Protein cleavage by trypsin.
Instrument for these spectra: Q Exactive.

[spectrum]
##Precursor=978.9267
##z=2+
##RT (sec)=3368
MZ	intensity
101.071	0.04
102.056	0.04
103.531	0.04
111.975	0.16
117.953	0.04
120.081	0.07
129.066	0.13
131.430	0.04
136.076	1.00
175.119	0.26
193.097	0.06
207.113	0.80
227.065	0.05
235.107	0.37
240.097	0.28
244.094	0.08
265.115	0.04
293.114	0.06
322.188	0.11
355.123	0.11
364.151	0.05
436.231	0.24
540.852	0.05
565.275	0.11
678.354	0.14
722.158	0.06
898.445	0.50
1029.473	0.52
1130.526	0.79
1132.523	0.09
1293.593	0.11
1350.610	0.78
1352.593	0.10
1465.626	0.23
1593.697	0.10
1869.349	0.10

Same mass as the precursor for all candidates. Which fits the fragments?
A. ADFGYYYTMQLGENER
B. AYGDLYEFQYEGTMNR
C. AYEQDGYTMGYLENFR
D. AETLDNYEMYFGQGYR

Candidate C, AYEQDGYTMGYLENFR. Count of matched b and y ions: 1 for A, 2 for B, 14 for C and 1 for D.

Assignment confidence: 0.99
Peak labels: imm. Q at 101.071; imm. E at 102.056; imm. F at 120.081; imm. Y at 136.076; y1 at 175.119; a2 at 207.113; b2 at 235.107; internal-QD at 244.094; internal-YE at 293.114; y2 at 322.188; b3 at 364.151; y3 at 436.231; y4 at 565.275; y5 at 678.354; y7 at 898.445; y8 at 1029.473; y9 at 1130.526; y10 at 1293.593; y11 at 1350.610; y12 at 1465.626; y13 at 1593.697